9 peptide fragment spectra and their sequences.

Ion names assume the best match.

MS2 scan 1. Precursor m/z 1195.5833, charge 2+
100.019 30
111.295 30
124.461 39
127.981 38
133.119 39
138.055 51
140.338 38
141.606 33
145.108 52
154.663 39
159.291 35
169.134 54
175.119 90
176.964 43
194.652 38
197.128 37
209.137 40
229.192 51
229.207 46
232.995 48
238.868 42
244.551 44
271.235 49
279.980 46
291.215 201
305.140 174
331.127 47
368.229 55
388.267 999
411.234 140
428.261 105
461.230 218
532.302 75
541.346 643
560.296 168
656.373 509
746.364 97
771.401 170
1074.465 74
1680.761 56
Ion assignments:
- tag ion, 145.108
- y1+, 291.215
- b1+, 305.140
- y2+, 388.267
- b3+, 461.230
- a4+, 532.302
- b4+, 560.296
- y5-NH3+, 656.373
- b6+, 746.364
- y6-NH3+, 771.401
- b10-H2O+, 1074.465
Candidates: {"(+144.10)-C(+57.02)VGVGESDGSIWNPDGIDPK(+144.10)": "probable, 90%"}
Molecular formula: C97[13C]6H160N26[15N]2O35S
Backbone bonds with an ion: 6 of 19
Measured neutral mass: 2389.152 Da

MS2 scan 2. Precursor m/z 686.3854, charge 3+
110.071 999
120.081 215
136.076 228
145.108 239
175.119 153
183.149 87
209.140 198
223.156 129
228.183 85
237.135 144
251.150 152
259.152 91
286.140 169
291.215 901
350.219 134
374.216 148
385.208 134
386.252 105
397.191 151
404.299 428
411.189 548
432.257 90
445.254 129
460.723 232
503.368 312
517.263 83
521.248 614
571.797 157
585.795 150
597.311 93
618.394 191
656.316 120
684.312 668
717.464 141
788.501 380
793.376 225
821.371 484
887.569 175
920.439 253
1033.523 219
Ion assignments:
- immonium H, 110.071
- immonium F, 120.081
- immonium Y, 136.076
- tag ion, 145.108
- int HV-CO, 209.140
- int LH-CO, 223.156
- int HV, 237.135
- int LH, 251.150
- b1+, 259.152
- int AVD, 286.140
- y1+, 291.215
- int HVL, 350.219
- int VAVD, 385.208
- y2+, 404.299
- b5++, 411.189
- b6++, 460.723
- y3+, 503.368
- b7++, 517.263
- b3+, 521.248
- b8++, 585.795
- y4+, 618.394
- a4+, 656.316
- b4+, 684.312
- y5+, 717.464
- y6+, 788.501
- a5+, 793.376
- b5+, 821.371
- y7+, 887.569
- b6+, 920.439
- b7+, 1033.523
Candidates: {"(+144.10)-NFDYHVLHVAVDVIK(+144.10)": "confident, 99%"}
Molecular formula: C91[13C]6H149N23[15N]2O24
Backbone bonds with an ion: 13 of 14
Measured neutral mass: 2056.134 Da

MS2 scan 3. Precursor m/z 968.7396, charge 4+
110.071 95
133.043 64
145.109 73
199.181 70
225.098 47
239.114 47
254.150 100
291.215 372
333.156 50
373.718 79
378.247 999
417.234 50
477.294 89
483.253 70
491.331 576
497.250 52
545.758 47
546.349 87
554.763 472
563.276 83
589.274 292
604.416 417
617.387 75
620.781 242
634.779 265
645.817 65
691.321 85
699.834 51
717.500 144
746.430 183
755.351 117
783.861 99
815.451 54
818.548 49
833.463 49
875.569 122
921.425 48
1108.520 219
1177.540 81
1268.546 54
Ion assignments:
- immonium H, 110.071
- immonium C(cam), 133.043
- tag ion, 145.109
- int HS, 225.098
- int TH, 239.114
- y1+, 291.215
- int QGF, 333.156
- b4++, 373.718
- y2+, 378.247
- b5++, 417.234
- y3+, 491.331
- b6++, 497.250
- b7-H2O++, 545.758
- b2+, 546.349
- b7++, 554.763
- y4+, 604.416
- b3+, 617.387
- b8++, 634.779
- b9++, 691.321
- y5+, 717.500
- b4+, 746.430
- b10++, 755.351
- b11++, 783.861
- b5-H2O+, 815.451
- y6+, 818.548
- b5+, 833.463
- y7+, 875.569
- b13++, 921.425
- b7+, 1108.520
- b8+, 1268.546
Candidates: {"(+144.10)-K(+144.10)EAESC(+57.02)DC(+57.02)LQGFQLTHSLGGGTGSGMGTLLISK(+144.10)": "confident, 99%"}
Molecular formula: C155[13C]9H271N44[15N]3O54S3
Backbone bonds with an ion: 18 of 32
Measured neutral mass: 3870.929 Da

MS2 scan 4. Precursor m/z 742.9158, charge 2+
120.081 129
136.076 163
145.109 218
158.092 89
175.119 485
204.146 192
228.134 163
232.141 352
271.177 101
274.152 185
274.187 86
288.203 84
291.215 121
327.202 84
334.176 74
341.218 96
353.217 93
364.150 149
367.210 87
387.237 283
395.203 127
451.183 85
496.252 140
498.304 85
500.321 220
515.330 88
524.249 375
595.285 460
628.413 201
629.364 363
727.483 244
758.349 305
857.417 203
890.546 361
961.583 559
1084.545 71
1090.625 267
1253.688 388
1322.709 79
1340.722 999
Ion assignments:
- immonium Y, 136.076
- tag ion, 145.109
- y1-NH3+, 158.092
- y1+, 175.119
- a1+, 204.146
- int LN, 228.134
- b1+, 232.141
- y2-NH3+, 271.177
- y2+, 288.203
- int VLN, 327.202
- int AYV, 334.176
- int LNI, 341.218
- int YEA, 364.150
- a2+, 367.210
- b2+, 395.203
- a3+, 496.252
- y4-NH3+, 498.304
- y4+, 515.330
- b3+, 524.249
- b4+, 595.285
- y5+, 628.413
- y6+, 727.483
- b5+, 758.349
- b6+, 857.417
- y7+, 890.546
- y8+, 961.583
- b8+, 1084.545
- y9+, 1090.625
- y10+, 1253.688
Candidates: {"(+144.10)-SYEAYVLNIIR": "confident, 99%"}
Molecular formula: C66[13C]3H109N16[15N]O19
Backbone bonds with an ion: 10 of 10
Measured neutral mass: 1483.817 Da

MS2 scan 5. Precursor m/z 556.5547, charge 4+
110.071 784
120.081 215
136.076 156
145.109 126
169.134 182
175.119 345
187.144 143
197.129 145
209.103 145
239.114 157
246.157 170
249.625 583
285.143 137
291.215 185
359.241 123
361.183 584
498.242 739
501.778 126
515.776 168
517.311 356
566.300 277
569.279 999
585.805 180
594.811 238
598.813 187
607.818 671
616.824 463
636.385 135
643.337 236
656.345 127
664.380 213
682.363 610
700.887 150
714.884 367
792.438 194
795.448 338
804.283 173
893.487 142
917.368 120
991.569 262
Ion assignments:
- immonium H, 110.071
- immonium F, 120.081
- tag ion, 145.109
- int PV-CO, 169.134
- y1+, 175.119
- int PV, 197.129
- int AH, 209.103
- int TH, 239.114
- b1+, 246.157
- y4++, 249.625
- y5++, 285.143
- b2+, 359.241
- y3+, 361.183
- y4+, 498.242
- b8++, 515.776
- b4+, 517.311
- b9++, 566.300
- y5+, 569.279
- b10-H2O++, 607.818
- b10++, 616.824
- a5+, 636.385
- b11-H2O++, 656.345
- b5+, 664.380
- y6+, 682.363
- b12++, 714.884
- b6+, 792.438
- y7+, 795.448
- b7+, 893.487
- y9+, 991.569
Candidates: {"(+144.10)-TITGFQTHTTPVLLAHGER": "confident, 99%"}
Molecular formula: C96[13C]3H159N28[15N]O29
Backbone bonds with an ion: 15 of 18
Measured neutral mass: 2222.190 Da

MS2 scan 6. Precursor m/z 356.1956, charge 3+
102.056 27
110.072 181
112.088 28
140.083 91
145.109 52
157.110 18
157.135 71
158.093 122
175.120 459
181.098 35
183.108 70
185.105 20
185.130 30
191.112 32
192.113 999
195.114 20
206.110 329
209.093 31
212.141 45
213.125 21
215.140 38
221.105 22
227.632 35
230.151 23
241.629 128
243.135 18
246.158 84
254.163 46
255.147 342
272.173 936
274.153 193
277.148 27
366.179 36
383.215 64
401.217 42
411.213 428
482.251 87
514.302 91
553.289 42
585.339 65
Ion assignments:
- immonium E, 102.056
- immonium H, 110.072
- immonium R-NH3, 112.088
- tag ion, 145.109
- y1-H2O+, 157.110
- int AL-CO, 157.135
- y1-NH3+, 158.093
- y1+, 175.120
- int AL, 185.130
- b2++, 206.110
- int LE-CO, 215.140
- b3++, 241.629
- int LE, 243.135
- a1+, 246.158
- y2-H2O+, 254.163
- y2-NH3+, 255.147
- y2+, 272.173
- b1+, 274.153
- b4++, 277.148
- a2+, 383.215
- y3+, 401.217
- b2+, 411.213
- b3+, 482.251
- y4+, 514.302
- b4+, 553.289
- y5+, 585.339
Candidates: {"(+144.10)-EHAALEPR": "confident, 99%"}
Molecular formula: C43[13C]3H75N14[15N]O14
Backbone bonds with an ion: 7 of 7
Measured neutral mass: 1065.565 Da

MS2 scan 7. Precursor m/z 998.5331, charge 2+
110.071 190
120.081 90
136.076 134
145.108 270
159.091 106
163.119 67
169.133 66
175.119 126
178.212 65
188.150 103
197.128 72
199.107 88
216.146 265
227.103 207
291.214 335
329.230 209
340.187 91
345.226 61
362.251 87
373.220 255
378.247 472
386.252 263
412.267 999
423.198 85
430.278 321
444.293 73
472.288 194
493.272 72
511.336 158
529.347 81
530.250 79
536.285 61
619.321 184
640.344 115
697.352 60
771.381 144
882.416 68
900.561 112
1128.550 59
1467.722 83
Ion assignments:
- immonium F, 120.081
- tag ion, 145.108
- int VP-CO, 169.133
- a1+, 188.150
- int VP, 197.128
- int PE-CO, 199.107
- b1+, 216.146
- int PE, 227.103
- y1+, 291.214
- b2+, 329.230
- int PEL, 340.187
- y2+, 378.247
- b3-H2O+, 412.267
- b3+, 430.278
- y3+, 493.272
- b4-H2O+, 511.336
- b4+, 529.347
- y4+, 640.344
- int PELTQQ, 697.352
- y5+, 771.381
- y6-NH3+, 882.416
- y8+, 1128.550
- y11+, 1467.722
Candidates: {"(+144.10)-ALTVPELTQQMFDSK(+144.10)": "confident, 99%"}
Molecular formula: C83[13C]6H146N20[15N]2O27S
Backbone bonds with an ion: 10 of 14
Measured neutral mass: 1995.052 Da

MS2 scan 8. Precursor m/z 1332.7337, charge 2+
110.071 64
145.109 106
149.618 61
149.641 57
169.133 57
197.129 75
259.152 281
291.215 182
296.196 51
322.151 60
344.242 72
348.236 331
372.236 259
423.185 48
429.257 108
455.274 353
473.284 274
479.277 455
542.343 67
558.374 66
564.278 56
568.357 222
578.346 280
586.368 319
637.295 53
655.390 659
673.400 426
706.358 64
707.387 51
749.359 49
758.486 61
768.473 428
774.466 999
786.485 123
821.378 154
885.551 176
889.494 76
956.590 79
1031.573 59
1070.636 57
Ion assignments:
- immonium H, 110.071
- tag ion, 145.109
- int PV-CO, 169.133
- int PV, 197.129
- b1+, 259.152
- y1+, 291.215
- int PVV, 296.196
- int PSH, 322.151
- a2+, 344.242
- y2+, 348.236
- b2+, 372.236
- b3-H2O+, 455.274
- b3+, 473.284
- y3+, 479.277
- a4+, 558.374
- int PSHLE, 564.278
- b4-H2O+, 568.357
- y4+, 578.346
- b4+, 586.368
- b5-H2O+, 655.390
- b5+, 673.400
- a6+, 758.486
- b6-H2O+, 768.473
- y6+, 774.466
- b6+, 786.485
- b7+, 885.551
- y7+, 889.494
- b8+, 956.590
- y9+, 1031.573
- b9+, 1070.636
Candidates: {"(+144.10)-NITLSLVANPSHLEAADPVVMGK(+144.10)": "confident, 99%"}
Molecular formula: C112[13C]6H198N30[15N]2O35S
Backbone bonds with an ion: 16 of 22
Measured neutral mass: 2663.453 Da

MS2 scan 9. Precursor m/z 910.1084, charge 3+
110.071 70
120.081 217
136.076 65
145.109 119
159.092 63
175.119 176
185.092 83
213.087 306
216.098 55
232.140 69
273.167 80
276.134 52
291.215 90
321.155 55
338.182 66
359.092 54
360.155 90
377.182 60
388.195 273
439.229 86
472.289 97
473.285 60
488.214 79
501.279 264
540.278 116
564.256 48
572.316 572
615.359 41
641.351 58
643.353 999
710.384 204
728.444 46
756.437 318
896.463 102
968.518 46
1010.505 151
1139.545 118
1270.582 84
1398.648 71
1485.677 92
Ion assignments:
- immonium F, 120.081
- immonium Y, 136.076
- tag ion, 145.109
- immonium W, 159.092
- y1+, 175.119
- int PD-CO, 185.092
- int PD, 213.087
- int QS, 216.098
- b1+, 273.167
- int FQ, 276.134
- y2-NH3+, 321.155
- y2+, 338.182
- int PDF, 360.155
- b2+, 388.195
- y3+, 439.229
- a3+, 473.285
- int PDFQ, 488.214
- b3+, 501.279
- y4+, 540.278
- b4+, 572.316
- a5+, 615.359
- b5+, 643.353
- y6+, 710.384
- a6+, 728.444
- b6+, 756.437
- y7+, 896.463
- b8+, 968.518
- y8+, 1010.505
- y9+, 1139.545
- y10+, 1270.582
- y12+, 1398.648
- y13+, 1485.677
Candidates: {"(+144.10)-QDLAAIPDFQSGAMENWGLTTYR": "confident, 99%"}
Molecular formula: C118[13C]3H182N31[15N]O38S
Backbone bonds with an ion: 18 of 22
Measured neutral mass: 2727.303 Da

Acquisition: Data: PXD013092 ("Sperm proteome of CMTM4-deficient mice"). The sample is from Mus musculus. Recorded for this sample: material: sperm; itraq mix: Cmtm4 knockout and wild type. The digestion used trypsin. The instrument used was Q Exactive.